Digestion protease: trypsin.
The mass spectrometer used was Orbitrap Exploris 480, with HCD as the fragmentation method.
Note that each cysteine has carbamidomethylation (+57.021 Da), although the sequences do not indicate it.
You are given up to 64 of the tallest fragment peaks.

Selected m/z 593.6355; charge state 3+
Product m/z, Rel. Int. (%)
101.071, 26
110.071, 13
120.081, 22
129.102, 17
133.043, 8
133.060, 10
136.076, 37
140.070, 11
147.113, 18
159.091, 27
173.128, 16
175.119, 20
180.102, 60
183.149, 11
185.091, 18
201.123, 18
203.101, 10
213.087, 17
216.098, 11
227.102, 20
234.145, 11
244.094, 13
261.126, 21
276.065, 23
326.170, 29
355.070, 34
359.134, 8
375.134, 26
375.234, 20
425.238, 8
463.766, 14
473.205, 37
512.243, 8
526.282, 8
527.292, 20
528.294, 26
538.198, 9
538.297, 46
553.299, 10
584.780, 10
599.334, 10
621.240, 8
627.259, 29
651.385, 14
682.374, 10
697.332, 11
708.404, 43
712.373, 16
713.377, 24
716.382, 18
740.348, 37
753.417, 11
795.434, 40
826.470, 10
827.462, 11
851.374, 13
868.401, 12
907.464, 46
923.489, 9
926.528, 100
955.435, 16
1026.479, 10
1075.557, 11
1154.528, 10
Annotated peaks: 147.113 -> y1, 234.145 -> y2, 512.243 -> y4, 627.259 -> y5, 740.348 -> y6, 868.401 -> y7, 955.435 -> y8, 1026.479 -> y9, 1154.528 -> y11, 201.123 -> b2, 526.282 -> b5, 682.374 -> b7, 753.417 -> b8, 129.102 -> y1-H2O, 851.374 -> y7-NH3, 173.128 -> a2, 326.170 -> internal PEV, 425.238 -> internal PEVV, 553.299 -> internal PEVVGA, 101.071 -> immonium Q, 136.076 -> immonium Y
Call: ISPEVVGAASQIDDYSK, highly likely, 90%
Molecular formula: C77H123N19O29 | Precursor error: +6.3 ppm | Backbone bonds with an ion: 12 of 16 | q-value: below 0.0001 | Residues whose order the peaks leave open: I1-S2, P3-V5, D14-Y15
Likely also present: CDVYTTDQSGLYSLR, 3+, precursor 593.27. Ions: 175.119 -> y1, 276.065 -> b2, 375.134 -> b3, 375.234 -> y3, 538.198 -> b4, 538.297 -> y4, 651.385 -> y5, 708.404 -> y6, 795.434 -> y7, 923.489 -> y8